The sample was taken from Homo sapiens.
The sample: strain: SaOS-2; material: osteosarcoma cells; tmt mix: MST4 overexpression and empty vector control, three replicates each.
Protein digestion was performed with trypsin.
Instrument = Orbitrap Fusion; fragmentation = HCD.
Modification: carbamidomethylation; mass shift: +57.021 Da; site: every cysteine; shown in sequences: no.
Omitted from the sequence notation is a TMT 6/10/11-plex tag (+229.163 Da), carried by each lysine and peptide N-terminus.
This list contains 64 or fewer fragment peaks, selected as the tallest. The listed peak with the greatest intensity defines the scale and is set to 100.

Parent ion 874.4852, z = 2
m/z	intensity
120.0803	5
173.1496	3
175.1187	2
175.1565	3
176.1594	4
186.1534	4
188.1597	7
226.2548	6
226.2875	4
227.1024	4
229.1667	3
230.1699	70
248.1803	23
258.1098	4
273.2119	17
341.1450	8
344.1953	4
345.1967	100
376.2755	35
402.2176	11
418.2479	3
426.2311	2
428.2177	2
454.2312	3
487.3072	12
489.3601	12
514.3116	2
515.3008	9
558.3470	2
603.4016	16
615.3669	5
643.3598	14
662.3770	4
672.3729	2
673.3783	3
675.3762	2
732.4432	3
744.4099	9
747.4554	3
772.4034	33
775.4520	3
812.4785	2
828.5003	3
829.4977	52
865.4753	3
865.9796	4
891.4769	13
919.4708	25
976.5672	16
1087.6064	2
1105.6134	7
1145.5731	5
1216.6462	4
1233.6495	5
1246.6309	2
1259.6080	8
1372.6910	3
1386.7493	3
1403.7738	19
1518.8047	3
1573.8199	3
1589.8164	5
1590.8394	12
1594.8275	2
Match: N[Deamidated]GIQEFPENIK 99%
Mods: deamidation on N1
Chemical formula: C73[13C]8H128N16[15N]2O24
Calculated mass: 1746.9558 Da
Precursor mass error: +0.0 ppm
Source protein: Erbin (ERBIN, Q96RT1)
Protein's organism: Homo sapiens
Observed mass: 1746.956 Da
Order taken from the database: none
Fragment matches:
* 345.1967 = b1
* 230.1699 = whole tag
* 829.4977 = y5
* 376.2755 = y1
* 772.4034 = b5
* 919.4708 = b6
* 1403.7738 = y10
* 603.4016 = y3
* 976.5672 = y6
* 643.3598 = b4
* 891.4769 = a6
* 487.3072 = a3
* 489.3601 = y2
* 402.2176 = b2
* 744.4099 = a5
* 515.3008 = b3
* 341.1450 = internal PEN
* 1259.6080 = b9
* 1105.6134 = y7
* 615.3669 = a4
* 120.0803 = imm F
* 1145.5731 = b8
* 258.1098 = internal QE
* 865.9796 = parent-H2O²⁺ M+1
* 1216.6462 = y8-NH3
* 227.1024 = internal PE
* 1372.6910 = b10
* 732.4432 = y4
* 865.4753 = parent-H2O²⁺
* 1386.7493 = y10-NH3
* 454.2312 = internal PENI
* 1087.6064 = y7-H2O